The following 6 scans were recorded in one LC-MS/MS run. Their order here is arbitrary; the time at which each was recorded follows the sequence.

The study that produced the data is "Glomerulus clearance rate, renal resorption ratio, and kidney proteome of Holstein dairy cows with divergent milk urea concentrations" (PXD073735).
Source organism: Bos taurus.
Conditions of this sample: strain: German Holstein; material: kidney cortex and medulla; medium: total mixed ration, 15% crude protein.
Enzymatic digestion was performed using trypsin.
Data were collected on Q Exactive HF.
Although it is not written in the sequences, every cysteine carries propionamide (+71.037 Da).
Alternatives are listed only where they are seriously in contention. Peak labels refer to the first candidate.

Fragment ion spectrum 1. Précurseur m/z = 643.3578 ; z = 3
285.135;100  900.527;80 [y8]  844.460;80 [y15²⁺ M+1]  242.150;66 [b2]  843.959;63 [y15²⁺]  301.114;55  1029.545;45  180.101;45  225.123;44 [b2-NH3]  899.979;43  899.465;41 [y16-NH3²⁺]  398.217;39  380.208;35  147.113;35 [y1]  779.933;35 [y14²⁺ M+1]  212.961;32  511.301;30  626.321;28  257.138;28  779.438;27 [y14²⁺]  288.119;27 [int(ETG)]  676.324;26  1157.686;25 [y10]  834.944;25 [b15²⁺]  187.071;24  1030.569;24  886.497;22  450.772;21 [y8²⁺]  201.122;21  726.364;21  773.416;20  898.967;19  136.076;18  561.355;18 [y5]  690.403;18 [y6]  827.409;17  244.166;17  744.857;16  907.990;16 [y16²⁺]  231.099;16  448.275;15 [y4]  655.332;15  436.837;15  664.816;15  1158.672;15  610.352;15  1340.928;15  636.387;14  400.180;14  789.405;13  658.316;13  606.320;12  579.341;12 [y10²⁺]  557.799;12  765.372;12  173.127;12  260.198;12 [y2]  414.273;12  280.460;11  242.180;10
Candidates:
* IQETGEIKEPLEISTLK (0.99)
Elution time: 53.3 minutes

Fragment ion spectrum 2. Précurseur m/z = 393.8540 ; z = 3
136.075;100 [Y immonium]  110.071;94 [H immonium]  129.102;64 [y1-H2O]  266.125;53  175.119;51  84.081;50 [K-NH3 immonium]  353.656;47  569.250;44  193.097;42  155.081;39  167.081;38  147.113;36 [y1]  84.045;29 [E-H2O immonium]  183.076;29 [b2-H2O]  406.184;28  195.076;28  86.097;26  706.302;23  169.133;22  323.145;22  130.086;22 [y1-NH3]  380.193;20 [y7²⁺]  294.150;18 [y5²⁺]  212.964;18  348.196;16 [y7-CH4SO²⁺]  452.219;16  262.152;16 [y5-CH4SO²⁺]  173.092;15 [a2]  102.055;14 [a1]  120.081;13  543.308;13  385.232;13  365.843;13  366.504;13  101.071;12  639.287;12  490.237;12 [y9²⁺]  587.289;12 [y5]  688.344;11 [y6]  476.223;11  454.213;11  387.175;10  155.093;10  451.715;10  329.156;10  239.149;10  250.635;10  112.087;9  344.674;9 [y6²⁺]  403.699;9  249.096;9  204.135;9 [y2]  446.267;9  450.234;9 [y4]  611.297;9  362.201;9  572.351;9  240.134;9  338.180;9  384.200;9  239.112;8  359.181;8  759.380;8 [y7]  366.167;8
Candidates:
* EAGYATHM[Oxidation]VGK (0.99)
Elution time: 12.7 minutes

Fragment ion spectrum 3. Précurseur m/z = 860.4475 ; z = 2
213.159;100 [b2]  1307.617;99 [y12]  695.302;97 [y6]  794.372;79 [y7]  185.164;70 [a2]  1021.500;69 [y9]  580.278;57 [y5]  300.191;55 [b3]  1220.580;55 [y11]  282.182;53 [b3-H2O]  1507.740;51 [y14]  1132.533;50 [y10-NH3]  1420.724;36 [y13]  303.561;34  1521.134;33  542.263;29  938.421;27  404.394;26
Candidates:
* LVSLSAQNLVDCSTAK (0.99)
Elution time: 55.1 minutes

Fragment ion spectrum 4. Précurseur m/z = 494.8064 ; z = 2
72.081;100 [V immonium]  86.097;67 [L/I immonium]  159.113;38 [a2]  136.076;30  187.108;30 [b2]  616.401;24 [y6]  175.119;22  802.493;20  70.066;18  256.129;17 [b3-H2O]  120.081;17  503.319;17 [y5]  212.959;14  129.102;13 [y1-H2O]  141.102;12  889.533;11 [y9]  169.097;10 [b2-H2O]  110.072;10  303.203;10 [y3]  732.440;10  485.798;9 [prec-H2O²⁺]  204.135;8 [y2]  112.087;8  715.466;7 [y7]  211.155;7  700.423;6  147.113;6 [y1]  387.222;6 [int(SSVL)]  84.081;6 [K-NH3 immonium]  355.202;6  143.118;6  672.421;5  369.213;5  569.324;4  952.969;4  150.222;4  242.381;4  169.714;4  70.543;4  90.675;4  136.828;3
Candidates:
* VSSVLSLVGK (0.99)
Elution time: 54.2 minutes

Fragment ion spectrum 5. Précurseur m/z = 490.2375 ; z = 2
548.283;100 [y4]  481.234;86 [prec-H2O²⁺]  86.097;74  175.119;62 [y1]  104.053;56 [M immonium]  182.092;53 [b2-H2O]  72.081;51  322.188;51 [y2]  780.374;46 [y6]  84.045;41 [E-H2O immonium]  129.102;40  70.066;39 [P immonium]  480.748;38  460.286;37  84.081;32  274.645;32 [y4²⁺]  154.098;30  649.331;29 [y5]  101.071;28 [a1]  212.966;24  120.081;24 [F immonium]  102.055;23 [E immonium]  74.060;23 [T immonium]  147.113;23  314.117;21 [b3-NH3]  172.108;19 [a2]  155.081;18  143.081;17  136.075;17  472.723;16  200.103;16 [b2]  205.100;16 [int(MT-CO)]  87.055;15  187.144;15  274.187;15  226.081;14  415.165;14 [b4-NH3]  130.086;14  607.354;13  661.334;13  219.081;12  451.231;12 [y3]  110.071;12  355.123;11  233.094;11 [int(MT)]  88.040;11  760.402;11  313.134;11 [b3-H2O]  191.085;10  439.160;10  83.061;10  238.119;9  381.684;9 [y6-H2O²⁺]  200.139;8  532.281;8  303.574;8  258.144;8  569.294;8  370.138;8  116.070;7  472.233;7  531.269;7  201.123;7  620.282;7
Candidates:
* QAMTPEFR (0.99)
Elution time: 32.5 minutes

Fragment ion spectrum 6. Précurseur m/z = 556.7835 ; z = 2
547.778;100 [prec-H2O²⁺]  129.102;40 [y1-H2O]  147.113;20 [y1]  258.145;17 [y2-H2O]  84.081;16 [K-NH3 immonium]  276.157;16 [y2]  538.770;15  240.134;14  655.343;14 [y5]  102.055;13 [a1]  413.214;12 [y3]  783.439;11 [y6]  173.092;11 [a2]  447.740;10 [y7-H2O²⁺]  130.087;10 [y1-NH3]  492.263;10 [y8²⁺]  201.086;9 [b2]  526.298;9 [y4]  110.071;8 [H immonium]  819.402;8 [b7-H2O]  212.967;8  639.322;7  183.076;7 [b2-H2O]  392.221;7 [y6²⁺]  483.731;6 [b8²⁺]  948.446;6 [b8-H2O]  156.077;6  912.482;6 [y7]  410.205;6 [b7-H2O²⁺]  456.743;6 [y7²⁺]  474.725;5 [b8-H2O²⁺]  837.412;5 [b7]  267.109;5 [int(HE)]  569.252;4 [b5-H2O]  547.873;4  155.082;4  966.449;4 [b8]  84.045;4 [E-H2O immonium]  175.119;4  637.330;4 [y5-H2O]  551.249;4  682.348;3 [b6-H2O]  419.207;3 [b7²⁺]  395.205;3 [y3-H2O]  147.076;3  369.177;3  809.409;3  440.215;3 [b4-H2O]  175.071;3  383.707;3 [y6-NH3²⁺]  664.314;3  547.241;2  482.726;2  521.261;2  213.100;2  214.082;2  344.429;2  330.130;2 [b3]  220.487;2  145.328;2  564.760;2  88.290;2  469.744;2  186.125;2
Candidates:
* EAEKELHEK (0.99)
Elution time: 8.3 minutes